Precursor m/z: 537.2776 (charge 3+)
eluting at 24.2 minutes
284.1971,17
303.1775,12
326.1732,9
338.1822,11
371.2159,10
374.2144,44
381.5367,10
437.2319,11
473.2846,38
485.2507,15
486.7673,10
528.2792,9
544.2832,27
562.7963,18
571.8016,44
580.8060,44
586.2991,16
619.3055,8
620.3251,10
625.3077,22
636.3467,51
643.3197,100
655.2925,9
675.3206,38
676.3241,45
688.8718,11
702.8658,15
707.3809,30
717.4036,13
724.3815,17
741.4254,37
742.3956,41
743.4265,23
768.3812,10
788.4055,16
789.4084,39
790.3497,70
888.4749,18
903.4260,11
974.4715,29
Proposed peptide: RTGSAAMDLAYVAAGR, 0.99
Formula: C67H112N22O22S | Calculated mass: 1608.8042 Da | Precursor mass error: +4.2 ppm | Explained intensity: 35% | Cleavages seen: 8 of 15 | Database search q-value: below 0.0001 | Measured neutral mass: 1608.811 Da | Order taken from the database: R1-A6, A14-R16
Interpreted peaks: b8 (790.3497), y6 (636.3467), y4 (374.2144), b7 (675.3206), y5 (473.2846), y7 (707.3809), b10 (974.4715), b6 (544.2832), y3 (303.1775), b9 (903.4260)

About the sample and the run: Organism of origin: Myxococcus xanthus. Experimental condition: material: cells; treatment: biotin 100 µM and cephalexin 35 µg/ml; time: 4 h; medium: 1% CTT liquid medium; extract: streptavidin enrichment of biotinylated proteins, on-bead tryptic digest. Proteins were digested with trypsin. Mass spectrometer: Orbitrap Exploris 480. Fragmentation method: HCD.